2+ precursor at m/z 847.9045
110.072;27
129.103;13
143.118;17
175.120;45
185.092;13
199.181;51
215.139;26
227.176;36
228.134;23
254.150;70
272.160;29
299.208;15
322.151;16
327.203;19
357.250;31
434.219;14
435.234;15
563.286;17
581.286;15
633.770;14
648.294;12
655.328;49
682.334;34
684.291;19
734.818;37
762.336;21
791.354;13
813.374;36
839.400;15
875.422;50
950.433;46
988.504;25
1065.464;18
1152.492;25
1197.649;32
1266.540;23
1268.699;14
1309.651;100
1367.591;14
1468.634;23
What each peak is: 175.120 [y1]; 434.219 [y3]; 581.286 [y4]; 682.334 [y5]; 813.374 [y6]; 950.433 [y7]; 1065.464 [y8]; 1152.492 [y9]; 1266.540 [y10]; 633.770 [y10²⁺]; 1367.591 [y11]; 684.291 [y11²⁺]; 1468.634 [y12]; 734.818 [y12²⁺]; 791.354 [y13²⁺]; 227.176 [b2]; 199.181 [a2]; 110.072 [imm(H)]
Rank 1: LLTTNSDHMTFMQR (0.99)
PTMs: none; Formula: C71H115N21O23S2; Matched intensity: 44%; Cleavages seen: 12 of 13; Protein match: UDP-glucuronosyltransferase 1A3 (UGT1A3, P35503); Protein positions: 197-210; Order not fixed by the main ion series: M12-Q13
Probably co-isolated: LTGIPSHILNSSPSDR (2+, m/z 847.45): 215.139 [b2]; 272.160 [b3]; 648.294 [y6]; 762.336 [y7]; 875.422 [y8]; 988.504 [y9]; 1309.651 [y12]

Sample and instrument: Species: Homo sapiens. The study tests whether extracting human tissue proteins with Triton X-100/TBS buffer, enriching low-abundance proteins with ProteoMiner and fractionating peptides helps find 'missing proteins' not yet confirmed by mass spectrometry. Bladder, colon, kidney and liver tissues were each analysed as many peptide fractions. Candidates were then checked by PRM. Sample details: material: liver tissue; method: LC-MS/MS, Q Exactive HF. Proteins were subjected to digestion with trypsin. Spectra were acquired by HCD fragmentation.